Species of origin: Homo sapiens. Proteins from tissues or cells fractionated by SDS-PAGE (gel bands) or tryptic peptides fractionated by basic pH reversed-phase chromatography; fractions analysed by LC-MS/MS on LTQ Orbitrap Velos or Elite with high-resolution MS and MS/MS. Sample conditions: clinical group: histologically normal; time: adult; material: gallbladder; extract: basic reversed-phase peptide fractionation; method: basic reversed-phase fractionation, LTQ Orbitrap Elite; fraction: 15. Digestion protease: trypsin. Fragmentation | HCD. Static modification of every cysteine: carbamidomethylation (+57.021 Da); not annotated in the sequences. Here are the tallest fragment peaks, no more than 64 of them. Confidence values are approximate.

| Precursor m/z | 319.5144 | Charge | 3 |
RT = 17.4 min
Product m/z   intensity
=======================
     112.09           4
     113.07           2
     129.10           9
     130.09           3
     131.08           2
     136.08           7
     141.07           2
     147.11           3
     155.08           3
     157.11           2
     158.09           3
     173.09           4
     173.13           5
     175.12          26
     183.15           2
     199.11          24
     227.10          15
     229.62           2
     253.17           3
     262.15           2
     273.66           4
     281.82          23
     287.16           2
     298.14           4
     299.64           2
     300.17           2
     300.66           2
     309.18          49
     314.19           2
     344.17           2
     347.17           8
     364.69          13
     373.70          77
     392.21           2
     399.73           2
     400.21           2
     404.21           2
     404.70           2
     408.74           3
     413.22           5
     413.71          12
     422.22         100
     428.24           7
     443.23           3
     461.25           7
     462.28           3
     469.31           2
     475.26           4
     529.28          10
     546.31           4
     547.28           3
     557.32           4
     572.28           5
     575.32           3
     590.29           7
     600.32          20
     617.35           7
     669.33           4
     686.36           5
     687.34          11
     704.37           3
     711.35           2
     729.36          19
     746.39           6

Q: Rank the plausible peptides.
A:
#1 IPEATNRR (firm, 99%)

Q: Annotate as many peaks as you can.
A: 112.09: imm(R-NH3) | 155.08: AT-H2O internal | 157.11: y1-H2O | 158.09: y1-NH3 | 173.09: AT internal | 175.12: y1 | 183.15: a2 | 199.11: PE-CO internal | 227.10: PE internal | 273.66: y4²⁺ | 281.82: y7³⁺ | 298.14: PEA internal | 300.17: y5-H2O²⁺ | 300.66: y5-NH3²⁺ | 309.18: y5²⁺ | 314.19: y2-NH3 | 364.69: y6-H2O²⁺ | 373.70: y6²⁺ | 413.22: y7-H2O²⁺ | 413.71: y7-NH3²⁺ | 422.22: y7²⁺ | 428.24: y3-NH3 | 443.23: ATNR internal | 529.28: y4-NH3 | 546.31: y4 | 600.32: y5-NH3 | 617.35: y5 | 669.33: PEATNR internal | 729.36: y6-NH3 | 746.39: y6